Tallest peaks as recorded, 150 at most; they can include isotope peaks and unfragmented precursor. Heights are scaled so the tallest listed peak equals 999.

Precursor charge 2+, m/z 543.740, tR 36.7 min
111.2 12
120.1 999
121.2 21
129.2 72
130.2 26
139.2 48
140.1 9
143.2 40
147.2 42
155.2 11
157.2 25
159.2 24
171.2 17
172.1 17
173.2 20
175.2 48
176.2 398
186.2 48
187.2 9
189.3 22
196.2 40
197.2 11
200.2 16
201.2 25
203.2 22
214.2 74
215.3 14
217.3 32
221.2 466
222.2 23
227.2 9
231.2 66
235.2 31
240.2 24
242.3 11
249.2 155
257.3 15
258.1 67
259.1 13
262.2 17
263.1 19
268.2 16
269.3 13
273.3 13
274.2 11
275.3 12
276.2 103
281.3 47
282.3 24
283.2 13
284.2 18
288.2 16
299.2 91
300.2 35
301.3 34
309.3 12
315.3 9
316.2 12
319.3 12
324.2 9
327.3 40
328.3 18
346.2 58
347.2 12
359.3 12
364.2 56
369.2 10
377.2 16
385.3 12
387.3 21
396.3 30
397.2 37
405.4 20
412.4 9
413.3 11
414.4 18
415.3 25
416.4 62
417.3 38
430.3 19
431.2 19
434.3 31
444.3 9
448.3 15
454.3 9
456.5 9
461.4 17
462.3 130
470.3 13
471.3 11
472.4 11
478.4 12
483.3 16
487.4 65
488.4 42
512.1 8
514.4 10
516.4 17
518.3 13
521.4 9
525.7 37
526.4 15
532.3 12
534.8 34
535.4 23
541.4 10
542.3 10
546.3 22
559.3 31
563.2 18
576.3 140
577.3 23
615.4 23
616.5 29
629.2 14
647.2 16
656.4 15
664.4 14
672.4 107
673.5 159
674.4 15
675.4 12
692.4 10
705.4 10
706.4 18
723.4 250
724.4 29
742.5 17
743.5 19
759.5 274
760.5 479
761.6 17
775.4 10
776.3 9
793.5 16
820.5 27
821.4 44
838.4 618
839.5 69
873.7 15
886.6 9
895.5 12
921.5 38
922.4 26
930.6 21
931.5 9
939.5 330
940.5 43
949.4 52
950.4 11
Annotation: y1 +K (147.2) | y2 +E (276.2) | y3 +E (405.4) | y4 +G (462.3) | y5 +N (576.3) | y6 +F (723.4) | y7 +D (838.4) | y8 +T (939.5) | b2 +FT (249.2) | b3 +D (364.2) | y1-H2O (129.2) | y3-H2O (387.3) | y5-NH3 (559.3) | y7-H2O (820.5) | y7-NH3 (821.4) | y8-H2O (921.5) | b2-H2O (231.2) | b3-H2O (346.2) | a2 (221.2) | y5 isotope (577.3) | y6 isotope (724.4) | y7 isotope (839.5)
Top candidate: FTDFNGEEK (high)
Elemental formula: C48H67N11O18 | Cleavages seen: 8 of 8 | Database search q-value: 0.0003 | Neutral mass: 1085.465 Da

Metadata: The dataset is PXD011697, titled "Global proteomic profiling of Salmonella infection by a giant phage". Experimental condition: organism: Salmonella enterica serovar Typhimurium; material: cells; medium: M9CA medium with glucose. Digestion: trypsin. Acquired on Orbitrap Fusion Lumos. Fragment masses are of low resolution, good to about 0.5 m/z.